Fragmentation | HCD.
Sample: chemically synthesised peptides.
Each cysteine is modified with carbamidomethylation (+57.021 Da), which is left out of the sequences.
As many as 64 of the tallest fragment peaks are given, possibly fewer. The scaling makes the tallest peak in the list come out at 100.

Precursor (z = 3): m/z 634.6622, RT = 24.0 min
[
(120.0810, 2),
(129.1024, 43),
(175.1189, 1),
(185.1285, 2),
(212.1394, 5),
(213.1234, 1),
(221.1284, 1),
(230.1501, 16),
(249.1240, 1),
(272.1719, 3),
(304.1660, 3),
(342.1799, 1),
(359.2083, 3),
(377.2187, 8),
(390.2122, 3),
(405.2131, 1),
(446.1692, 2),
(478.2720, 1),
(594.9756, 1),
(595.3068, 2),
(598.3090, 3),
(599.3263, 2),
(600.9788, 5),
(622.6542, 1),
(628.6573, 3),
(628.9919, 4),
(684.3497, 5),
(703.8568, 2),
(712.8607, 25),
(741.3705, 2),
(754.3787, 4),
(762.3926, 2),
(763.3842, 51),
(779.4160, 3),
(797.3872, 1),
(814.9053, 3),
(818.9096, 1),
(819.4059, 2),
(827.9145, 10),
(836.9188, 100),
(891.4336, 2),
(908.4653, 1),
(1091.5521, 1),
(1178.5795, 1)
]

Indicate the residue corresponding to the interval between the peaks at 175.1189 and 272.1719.
The gap comes to 97.0530. The residue that fits is proline (P), residue mass 97.0528.

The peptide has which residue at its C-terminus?
R (arginine).

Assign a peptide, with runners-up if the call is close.
- TKFTGTASSIEYSTRPR 0.99

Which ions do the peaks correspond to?
ion	m/z
y1+	175.1189
y2+	272.1719
y6+	779.4160
y6++	390.2122
y7+	908.4653
y10++	598.3090
y12++	684.3497
y13++	712.8607
y14++	763.3842
y15++	836.9188
y16+++	600.9788
b2+	230.1501
b3+	377.2187
y5-NH3+	599.3263
y6-NH3+	762.3926
y7-NH3+	891.4336
y9-NH3+	1091.5521
y10-NH3+	1178.5795
y13-H2O++	703.8568
y14-H2O++	754.3787
y15-H2O++	827.9145
b2-H2O+	212.1394
b2-NH3+	213.1234
b3-H2O+	359.2083
precursor-H2O+++	628.6573
precursor-NH3+++	628.9919
int. FT-CO	221.1284
int. FT	249.1240
imm(F)	120.0810